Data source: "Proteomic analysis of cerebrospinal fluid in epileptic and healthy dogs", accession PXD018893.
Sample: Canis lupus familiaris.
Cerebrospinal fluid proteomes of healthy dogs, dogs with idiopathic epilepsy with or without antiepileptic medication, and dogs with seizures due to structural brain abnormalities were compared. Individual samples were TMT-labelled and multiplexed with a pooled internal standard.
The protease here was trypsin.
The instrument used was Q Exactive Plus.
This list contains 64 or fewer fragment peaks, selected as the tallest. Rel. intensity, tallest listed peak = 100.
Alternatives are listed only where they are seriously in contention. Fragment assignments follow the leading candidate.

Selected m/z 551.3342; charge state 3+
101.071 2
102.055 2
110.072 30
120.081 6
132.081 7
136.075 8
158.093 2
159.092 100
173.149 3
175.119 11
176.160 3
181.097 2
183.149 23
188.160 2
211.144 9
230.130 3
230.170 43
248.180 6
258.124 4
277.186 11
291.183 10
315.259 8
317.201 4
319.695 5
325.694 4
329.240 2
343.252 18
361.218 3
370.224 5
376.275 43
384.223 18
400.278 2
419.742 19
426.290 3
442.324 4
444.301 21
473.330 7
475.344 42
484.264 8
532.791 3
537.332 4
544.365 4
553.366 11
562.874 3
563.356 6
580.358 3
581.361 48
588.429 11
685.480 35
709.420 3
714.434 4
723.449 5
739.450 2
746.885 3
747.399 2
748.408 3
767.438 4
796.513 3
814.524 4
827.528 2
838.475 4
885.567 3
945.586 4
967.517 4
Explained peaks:
y1 376.275
y2 475.344
y3 588.429
y4 685.480
y5 814.524
y6 885.567
b1 343.252
b2 444.301
b3 581.361
b3++ 291.183
b4 767.438
b4++ 384.223
b5 838.475
b5++ 419.742
b6 967.517
b6++ 484.264
b7++ 532.791
y5-H2O 796.513
b2-H2O 426.290
b3-H2O 563.356
a1 315.259
a3 553.366
PI-CO internal 183.149
PI internal 211.144
WA-CO internal 230.130
WA internal 258.124
immonium E 102.055
immonium H 110.072
immonium W 159.092
tag ion 230.170
Best match: [+229.1629]-ITHWAEPIVK[+229.1629]
Confidence: 0.99
Theoretical neutral mass: 1650.9863 Da | Precursor mass error: -3.3 ppm | Bonds covered: 9 of 9 | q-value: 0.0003 | Stretches of unproven order: none